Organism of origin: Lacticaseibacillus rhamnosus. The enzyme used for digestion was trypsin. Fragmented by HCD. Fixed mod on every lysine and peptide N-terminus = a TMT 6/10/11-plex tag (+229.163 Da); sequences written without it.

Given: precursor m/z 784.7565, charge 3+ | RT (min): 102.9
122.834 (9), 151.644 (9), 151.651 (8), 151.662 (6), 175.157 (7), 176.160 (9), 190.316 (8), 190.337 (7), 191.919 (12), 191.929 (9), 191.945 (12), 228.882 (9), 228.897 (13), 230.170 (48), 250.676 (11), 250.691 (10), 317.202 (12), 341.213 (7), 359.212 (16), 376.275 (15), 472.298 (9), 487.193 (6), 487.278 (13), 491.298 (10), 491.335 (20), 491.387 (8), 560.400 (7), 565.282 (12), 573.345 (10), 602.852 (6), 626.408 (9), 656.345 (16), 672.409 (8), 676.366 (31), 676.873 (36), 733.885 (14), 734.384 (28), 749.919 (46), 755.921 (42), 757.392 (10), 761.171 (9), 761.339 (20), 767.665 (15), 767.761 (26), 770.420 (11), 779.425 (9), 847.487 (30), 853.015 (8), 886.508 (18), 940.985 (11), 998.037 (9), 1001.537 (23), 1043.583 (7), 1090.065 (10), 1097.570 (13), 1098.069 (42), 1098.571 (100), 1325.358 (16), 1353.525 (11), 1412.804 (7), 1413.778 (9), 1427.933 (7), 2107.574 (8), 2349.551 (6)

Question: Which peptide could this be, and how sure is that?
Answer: ELTVVDDQYGRPSWTK - confident

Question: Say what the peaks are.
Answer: 230.170 = intact tag | 676.873 = y9²⁺+i | 676.366 = y9²⁺ | 847.487 = y5 | 1001.537 = b7 | 886.508 = b6 | 359.212 = b1 | 376.275 = y1 | 733.885 = y10²⁺ | 940.985 = y14²⁺ | 573.345 = b3 | 472.298 = b2 | 672.409 = b4 | 1043.583 = y7-NH3